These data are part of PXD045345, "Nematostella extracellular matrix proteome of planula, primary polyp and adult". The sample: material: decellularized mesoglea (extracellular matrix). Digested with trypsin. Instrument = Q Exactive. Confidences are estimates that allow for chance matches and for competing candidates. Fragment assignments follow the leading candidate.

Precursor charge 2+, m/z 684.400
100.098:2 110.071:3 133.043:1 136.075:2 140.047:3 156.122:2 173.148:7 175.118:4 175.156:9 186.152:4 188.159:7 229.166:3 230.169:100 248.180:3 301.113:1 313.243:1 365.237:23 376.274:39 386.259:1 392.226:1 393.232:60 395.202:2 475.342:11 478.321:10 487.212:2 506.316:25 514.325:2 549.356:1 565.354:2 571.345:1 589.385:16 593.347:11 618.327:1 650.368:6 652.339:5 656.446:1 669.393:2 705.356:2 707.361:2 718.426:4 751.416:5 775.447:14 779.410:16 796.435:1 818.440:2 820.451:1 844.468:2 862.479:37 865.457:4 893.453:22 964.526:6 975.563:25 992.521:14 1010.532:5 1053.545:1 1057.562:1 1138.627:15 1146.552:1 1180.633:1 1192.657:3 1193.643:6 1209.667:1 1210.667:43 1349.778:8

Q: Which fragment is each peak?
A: {"376.274": "y1", "475.342": "y2", "589.385": "y3", "718.426": "y4", "775.447": "y5", "862.479": "y6", "975.563": "y7", "393.232": "b1", "506.316": "b2", "593.347": "b3", "650.368": "b4", "779.410": "b5", "893.453": "b6", "992.521": "b7", "844.468": "y6-H2O", "365.237": "a1", "478.321": "a2", "565.354": "a3", "751.416": "a5", "865.457": "a6", "964.526": "a7", "301.113": "GEN internal", "136.075": "imm Y", "230.169": "whole tag"}

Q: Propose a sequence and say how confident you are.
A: [TMT6plex]-YISGENVK[TMT6plex] - confident, 99%

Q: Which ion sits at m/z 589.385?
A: m/z 589.385 corresponds to y3, i.e. the last 3 residues (NVK), charge 1+.

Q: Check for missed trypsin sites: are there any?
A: It has none.

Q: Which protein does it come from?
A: HEBP2 protein (NEMVEDRAFT_v1g125664, A7SP48), residues 14 to 21.

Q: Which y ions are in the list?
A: y1, y2, y3, y4, y5, y6 and y7.